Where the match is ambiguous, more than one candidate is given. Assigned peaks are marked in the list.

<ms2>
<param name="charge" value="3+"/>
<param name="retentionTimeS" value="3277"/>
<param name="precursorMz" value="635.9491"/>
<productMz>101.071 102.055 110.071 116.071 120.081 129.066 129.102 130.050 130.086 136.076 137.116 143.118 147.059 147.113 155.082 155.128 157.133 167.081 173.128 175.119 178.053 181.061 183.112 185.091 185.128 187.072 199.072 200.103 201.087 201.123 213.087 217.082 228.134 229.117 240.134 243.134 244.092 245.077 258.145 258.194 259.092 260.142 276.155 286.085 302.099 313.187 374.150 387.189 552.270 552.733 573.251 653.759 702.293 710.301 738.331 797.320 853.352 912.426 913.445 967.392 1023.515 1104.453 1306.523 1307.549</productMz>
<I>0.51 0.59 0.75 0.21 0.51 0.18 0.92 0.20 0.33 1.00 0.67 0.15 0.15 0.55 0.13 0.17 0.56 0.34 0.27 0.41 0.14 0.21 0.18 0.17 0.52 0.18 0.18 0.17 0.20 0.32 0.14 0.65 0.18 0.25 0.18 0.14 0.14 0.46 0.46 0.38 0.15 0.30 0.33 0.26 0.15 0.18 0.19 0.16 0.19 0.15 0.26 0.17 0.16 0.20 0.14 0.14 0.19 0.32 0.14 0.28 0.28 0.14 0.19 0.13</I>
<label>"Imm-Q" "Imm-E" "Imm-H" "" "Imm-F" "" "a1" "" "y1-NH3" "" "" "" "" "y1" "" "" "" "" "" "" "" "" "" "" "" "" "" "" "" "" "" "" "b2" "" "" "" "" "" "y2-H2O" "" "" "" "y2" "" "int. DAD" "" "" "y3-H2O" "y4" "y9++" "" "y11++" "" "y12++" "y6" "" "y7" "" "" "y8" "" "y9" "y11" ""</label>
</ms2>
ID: [+43.0058]-LAQMISDHNDADFEEK [very strong, 99%]
Modified residues: carbamylation on the N-terminus
Elemental formula: C79H120N22O31S
Calculated mass: 1904.8211 Da
Bond coverage: 10 of 15
Taxon: Homo sapiens
Neutral mass: 1904.825 Da

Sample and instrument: The sample was prepared from Homo sapiens. Sample details: material: breast tumour tissue (FFPE) spiked with super-SILAC mix. The digest was prepared with trypsin. Fragmentation | HCD.